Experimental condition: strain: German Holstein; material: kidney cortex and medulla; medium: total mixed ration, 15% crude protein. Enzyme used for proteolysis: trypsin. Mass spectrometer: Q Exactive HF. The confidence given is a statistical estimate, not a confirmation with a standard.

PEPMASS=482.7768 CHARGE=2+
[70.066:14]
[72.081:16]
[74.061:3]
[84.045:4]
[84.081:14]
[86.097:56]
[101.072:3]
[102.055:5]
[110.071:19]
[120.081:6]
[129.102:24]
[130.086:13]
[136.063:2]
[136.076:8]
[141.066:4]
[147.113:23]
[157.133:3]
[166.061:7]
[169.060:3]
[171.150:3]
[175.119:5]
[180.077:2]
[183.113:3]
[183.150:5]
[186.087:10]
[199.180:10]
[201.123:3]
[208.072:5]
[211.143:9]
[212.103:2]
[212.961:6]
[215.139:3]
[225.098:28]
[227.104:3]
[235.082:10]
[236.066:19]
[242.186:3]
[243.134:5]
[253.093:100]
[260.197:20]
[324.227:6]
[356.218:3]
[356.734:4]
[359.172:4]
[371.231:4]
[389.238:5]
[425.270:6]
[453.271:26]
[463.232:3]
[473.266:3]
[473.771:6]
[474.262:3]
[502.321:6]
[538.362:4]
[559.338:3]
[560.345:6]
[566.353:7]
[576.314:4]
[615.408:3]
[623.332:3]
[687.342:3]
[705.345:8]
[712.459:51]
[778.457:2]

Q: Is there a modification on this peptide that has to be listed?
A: No, none to report.

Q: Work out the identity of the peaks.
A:
  253.09 b2
  86.10 immonium L/I
  712.46 y6
  225.10 a2
  453.27 internal-PLLE
  129.10 y1-H2O
  147.11 y1
  260.20 y2
  110.07 immonium H
  70.07 immonium P
  84.08 immonium K-NH3
  130.09 y1-NH3
  235.08 b2-H2O
  211.14 internal-PL
  566.35 internal-PLLEL
  324.23 internal-PLL
  502.32 y4
  473.77 precursor-H2O^2+
  243.13 internal-LE
  102.06 immonium E
  389.24 y3
  183.15 internal-PL-CO
  371.23 y3-H2O
  84.05 immonium E-H2O
  356.73 y6^2+
  576.31 b5
  463.23 b4
  242.19 y2-H2O
  615.41 y5
  474.26 precursor-NH3^2+
  356.22 internal-LLE
  687.34 b6-H2O
  215.14 internal-LE-CO

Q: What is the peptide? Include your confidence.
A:
1. DHPLLELK (confidence 99%)

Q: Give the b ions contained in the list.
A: b2, b4 and b5.